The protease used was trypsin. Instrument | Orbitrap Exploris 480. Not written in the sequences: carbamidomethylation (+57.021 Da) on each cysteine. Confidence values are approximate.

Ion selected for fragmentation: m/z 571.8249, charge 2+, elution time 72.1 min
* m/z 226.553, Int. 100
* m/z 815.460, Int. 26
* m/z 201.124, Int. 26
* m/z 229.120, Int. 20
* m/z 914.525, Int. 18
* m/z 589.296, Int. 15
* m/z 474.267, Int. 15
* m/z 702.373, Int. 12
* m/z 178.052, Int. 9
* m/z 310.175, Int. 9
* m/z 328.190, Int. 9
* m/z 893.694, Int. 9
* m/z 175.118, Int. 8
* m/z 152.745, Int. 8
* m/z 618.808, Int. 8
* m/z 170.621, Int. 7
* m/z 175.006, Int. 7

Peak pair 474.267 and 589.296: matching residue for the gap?
The two peaks differ by 115.029; this matches aspartate (D), residue mass 115.027.

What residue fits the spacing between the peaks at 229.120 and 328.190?
For a gap of 99.070, the match is valine (V), with residue mass 99.068.

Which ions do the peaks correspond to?
| m/z | ion |
|---|---|
| 815.460 | y7+ |
| 201.124 | a2+ |
| 229.120 | b2+ |
| 914.525 | y8+ |
| 589.296 | y5+ |
| 474.267 | y4+ |
| 702.373 | y6+ |
| 310.175 | b3-H2O+ |
| 328.190 | b3+ |
| 175.118 | y1+ |

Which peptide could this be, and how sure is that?
EVVLIDIADR
Match probability: 99%